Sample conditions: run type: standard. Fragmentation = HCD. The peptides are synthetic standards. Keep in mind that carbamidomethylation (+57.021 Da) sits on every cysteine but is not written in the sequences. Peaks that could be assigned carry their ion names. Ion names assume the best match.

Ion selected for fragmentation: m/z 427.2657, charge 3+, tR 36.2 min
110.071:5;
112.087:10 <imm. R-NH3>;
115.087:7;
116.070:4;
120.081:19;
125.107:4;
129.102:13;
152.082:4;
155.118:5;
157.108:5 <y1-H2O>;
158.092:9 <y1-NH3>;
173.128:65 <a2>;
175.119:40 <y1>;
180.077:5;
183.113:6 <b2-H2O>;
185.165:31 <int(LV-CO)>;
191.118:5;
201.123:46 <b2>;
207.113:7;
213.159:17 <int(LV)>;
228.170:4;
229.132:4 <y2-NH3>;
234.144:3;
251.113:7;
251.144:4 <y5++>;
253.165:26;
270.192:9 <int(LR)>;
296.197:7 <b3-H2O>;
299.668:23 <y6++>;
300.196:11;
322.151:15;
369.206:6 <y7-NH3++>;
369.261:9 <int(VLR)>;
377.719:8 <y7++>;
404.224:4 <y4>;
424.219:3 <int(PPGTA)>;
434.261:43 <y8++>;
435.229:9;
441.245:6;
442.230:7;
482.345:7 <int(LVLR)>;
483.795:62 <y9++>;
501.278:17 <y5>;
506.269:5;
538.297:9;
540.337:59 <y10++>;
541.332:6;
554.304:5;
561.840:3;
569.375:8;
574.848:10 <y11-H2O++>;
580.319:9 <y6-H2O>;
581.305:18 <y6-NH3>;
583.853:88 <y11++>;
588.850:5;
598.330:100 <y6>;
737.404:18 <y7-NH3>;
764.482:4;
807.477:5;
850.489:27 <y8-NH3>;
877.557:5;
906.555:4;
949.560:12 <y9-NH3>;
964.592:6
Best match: LSLVLRPPGTAR
P(correct): 0.99
Calculated mass: 1278.7772 Da; Intensity explained: 77%; Cleavages seen: 9 of 11; Residues the ladder does not order: G9-A11